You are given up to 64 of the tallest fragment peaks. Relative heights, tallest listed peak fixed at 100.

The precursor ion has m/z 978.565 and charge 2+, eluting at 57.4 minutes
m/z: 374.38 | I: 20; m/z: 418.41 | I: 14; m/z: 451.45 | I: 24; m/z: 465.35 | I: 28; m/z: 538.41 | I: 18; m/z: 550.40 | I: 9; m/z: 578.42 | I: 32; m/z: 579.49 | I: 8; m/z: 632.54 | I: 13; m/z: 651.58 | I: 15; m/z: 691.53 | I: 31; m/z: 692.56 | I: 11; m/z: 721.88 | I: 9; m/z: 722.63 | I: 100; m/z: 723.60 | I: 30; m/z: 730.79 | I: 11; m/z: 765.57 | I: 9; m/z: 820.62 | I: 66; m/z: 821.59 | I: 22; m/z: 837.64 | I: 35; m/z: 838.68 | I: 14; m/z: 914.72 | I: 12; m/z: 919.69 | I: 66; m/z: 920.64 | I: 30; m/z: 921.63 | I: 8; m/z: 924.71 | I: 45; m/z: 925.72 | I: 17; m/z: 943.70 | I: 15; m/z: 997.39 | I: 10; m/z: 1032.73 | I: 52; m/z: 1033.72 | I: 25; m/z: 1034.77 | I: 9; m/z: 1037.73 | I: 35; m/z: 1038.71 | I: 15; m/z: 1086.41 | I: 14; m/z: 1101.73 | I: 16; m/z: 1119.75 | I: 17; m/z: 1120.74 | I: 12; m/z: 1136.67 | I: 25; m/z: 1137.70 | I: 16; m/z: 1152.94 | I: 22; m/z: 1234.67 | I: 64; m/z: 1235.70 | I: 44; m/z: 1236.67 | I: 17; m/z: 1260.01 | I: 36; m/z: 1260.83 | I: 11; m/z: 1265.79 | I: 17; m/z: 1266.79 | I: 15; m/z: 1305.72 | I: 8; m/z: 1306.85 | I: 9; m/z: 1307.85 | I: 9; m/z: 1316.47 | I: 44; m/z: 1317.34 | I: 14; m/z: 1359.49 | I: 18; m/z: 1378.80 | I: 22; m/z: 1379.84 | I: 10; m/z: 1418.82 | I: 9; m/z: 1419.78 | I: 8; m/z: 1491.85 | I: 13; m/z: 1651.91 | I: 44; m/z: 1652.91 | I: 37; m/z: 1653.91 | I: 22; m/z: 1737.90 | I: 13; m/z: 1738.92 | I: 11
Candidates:
1. [iTRAQ8plex]-C[Carbamidomethyl]IIEVLSN[Deamidated]ALSK[iTRAQ8plex]: firm
Mods: an iTRAQ 8-plex tag on the N-terminus, carbamidomethylation on C1, deamidation on N8 and an iTRAQ 8-plex tag on K12; Chemical formula: C72[13C]14H150N20[15N]2O26S; Explained intensity: 69%; Protein match: Secretogranin-1 (Chgb, O35314); Protein positions: 36-47; Precursor neutral mass: 1955.115 Da; Order taken from the database: none
Peak identities: 451.45 y1; 465.35 b1; 538.41 y2; 550.40 a2; 578.42 b2; 579.49 b2+i; 651.58 y3; 691.53 b3; 692.56 b3+i; 722.63 y4; 723.60 y4+i; 820.62 b4; 821.59 b4+i; 837.64 y5; 838.68 y5+i; 919.69 b5; 920.64 b5+i; 924.71 y6; 925.72 y6+i; 1032.73 b6; 1033.72 b6+i; 1037.73 y7; 1038.71 y7+i; 1101.73 b7-H2O; 1119.75 b7; 1120.74 b7+i; 1136.67 y8; 1137.70 y8+i; 1234.67 b8; 1235.70 b8+i; 1265.79 y9; 1266.79 y9+i; 1305.72 b9; 1378.80 y10; 1379.84 y10+i; 1418.82 b10; 1419.78 b10+i

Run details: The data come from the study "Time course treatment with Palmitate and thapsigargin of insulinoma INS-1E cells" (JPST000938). Sample source (organism): Rattus rattus. Conditions of this sample: material: INS-1E insulinoma cells; strain: INS-1E. Protease: trypsin. Data were collected with CID fragmentation on LTQ Orbitrap Velos. Fragments were measured at unit resolution, so match them within 0.5 m/z.